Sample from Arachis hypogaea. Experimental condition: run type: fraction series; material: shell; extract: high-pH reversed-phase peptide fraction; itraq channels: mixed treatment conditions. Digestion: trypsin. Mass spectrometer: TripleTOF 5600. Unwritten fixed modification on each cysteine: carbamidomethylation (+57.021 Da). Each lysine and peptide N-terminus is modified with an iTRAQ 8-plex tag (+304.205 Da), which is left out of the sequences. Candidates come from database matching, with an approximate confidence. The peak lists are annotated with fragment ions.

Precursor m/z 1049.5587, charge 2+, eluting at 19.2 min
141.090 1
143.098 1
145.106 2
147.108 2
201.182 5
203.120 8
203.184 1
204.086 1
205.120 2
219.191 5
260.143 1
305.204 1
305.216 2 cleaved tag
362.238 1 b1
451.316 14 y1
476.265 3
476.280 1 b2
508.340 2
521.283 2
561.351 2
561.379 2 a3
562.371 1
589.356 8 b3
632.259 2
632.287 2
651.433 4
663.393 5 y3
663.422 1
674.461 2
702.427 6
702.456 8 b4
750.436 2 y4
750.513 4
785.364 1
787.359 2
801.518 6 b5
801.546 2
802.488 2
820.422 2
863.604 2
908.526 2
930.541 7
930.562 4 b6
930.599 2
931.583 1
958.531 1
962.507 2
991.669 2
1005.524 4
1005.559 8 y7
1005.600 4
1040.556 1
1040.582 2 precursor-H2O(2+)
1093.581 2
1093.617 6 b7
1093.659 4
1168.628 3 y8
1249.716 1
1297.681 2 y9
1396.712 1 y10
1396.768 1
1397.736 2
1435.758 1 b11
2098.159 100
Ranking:
1. GNLIVEYPGTSPDK, very high
Monoisotopic mass: 2097.1567 Da; Matched intensity: 27%; Cleavages seen: 10 of 13; Species: Arachis hypogaea; Observed mass: 2097.103 Da